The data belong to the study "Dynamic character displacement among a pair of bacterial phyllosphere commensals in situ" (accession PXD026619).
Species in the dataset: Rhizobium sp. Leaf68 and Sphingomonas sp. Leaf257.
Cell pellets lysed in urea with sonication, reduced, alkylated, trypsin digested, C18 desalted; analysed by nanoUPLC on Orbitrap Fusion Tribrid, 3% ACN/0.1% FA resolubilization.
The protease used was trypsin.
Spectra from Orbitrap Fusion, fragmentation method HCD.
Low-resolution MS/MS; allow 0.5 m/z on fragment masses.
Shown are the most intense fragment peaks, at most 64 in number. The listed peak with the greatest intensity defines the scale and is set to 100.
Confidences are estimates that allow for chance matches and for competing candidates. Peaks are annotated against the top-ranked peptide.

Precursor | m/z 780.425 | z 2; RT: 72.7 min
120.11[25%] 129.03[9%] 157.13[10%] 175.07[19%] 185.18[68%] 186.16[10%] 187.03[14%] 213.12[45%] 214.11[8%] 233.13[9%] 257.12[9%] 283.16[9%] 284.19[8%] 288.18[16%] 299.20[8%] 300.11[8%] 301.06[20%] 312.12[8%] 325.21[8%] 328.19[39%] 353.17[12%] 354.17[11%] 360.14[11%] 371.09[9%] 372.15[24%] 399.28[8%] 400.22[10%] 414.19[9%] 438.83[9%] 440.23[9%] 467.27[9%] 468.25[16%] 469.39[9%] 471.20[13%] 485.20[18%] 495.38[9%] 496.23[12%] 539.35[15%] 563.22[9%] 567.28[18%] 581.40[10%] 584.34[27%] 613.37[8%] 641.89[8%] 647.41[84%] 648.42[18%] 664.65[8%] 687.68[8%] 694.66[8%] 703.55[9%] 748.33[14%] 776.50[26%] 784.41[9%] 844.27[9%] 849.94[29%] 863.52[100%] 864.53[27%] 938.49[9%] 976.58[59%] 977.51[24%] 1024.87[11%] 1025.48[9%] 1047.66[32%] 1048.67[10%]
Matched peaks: 175.07 (y1 +R); 288.18 (y2 +L); 647.41 (y5 +PYV); 776.50 (y6 +E); 863.52 (y7 +S); 976.58 (y8 +L); 1047.66 (y9 +A); 581.40 (y10++ +N); 213.12 (b2 +IV); 328.19 (b3 +D); 399.28 (b4 +A); 584.34 (b6 +NA); 784.41 (b8 +LS); 157.13 (y1-H2O); 495.38 (b5-H2O); 496.23 (b5-NH3); 567.28 (b6-NH3); 185.18 (a2); 485.20 (a5); 648.42 (y5 M+1); 864.53 (y7 M+1); 977.51 (y8 M+1); 1048.67 (y9 M+1)
Suggested sequence: IVDANALSEPYVLR [near certain, 99%]
PTMs: none
Elemental formula: C70H114N18O22
Matched intensity: 60%
Bond coverage: 10 of 13
Source protein: Peptidoglycan DD-metalloendopeptidase family protein (N4G62_06330, A0ABU5LNX5)
Protein positions: 203-216
Stretches of unproven order: I1-V2, P10-V12